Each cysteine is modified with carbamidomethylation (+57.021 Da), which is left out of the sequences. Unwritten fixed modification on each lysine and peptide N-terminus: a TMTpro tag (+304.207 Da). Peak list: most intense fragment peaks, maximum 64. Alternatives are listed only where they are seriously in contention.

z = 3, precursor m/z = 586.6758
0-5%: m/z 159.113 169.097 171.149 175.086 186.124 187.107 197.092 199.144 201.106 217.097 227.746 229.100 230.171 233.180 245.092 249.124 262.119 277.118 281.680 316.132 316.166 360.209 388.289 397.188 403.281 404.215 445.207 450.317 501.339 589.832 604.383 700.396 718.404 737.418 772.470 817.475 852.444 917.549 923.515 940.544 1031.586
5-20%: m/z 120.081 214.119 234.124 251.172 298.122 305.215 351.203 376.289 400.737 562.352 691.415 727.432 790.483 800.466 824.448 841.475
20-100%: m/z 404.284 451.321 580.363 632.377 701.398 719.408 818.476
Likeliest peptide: VPMSVVNFEK (99%)
Modifications: only the fixed ones
Monoisotopic mass: 1757.0043 Da
Precursor mass error: +0.7 ppm
Bonds covered: 9 of 9
Source protein: Large ribosomal subunit protein bL9m (MRPL9, Q9BYD2)
Order not fixed by the main ion series: none
Annotated peaks: 451.321 = y1+; 580.363 = y2+; 727.432 = y3+; 841.475 = y4+; 940.544 = y5+; 404.284 = b1+; 501.339 = b2+; 632.377 = b3+; 719.408 = b4+; 818.476 = b5+; 917.549 = b6+; 1031.586 = b7+; 562.352 = y2-H2O+; 281.680 = y2-H2O++; 824.448 = y4-NH3+; 923.515 = y5-NH3+; 701.398 = b4-H2O+; 800.466 = b5-H2O+; 376.289 = a1+; 604.383 = a3+; 691.415 = a4+; 790.483 = a5+; 159.113 = internal SV-CO; 169.097 = internal SV-H2O; 171.149 = internal VV-CO; 186.124 = internal VN-CO; 187.107 = internal SV; 199.144 = internal VV; 201.106 = internal PM-CO; 214.119 = internal VN; 229.100 = internal PM; 234.124 = internal NF-CO; 249.124 = internal FE-CO; 262.119 = internal NF; 277.118 = internal FE; 298.122 = internal PMS-H2O; 316.132 = internal PMS; 120.081 = imm. F; 305.215 = whole tag

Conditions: Sample species: Homo sapiens. Sample details: material: cells. Protease: trypsin. The method of fragmentation was HCD.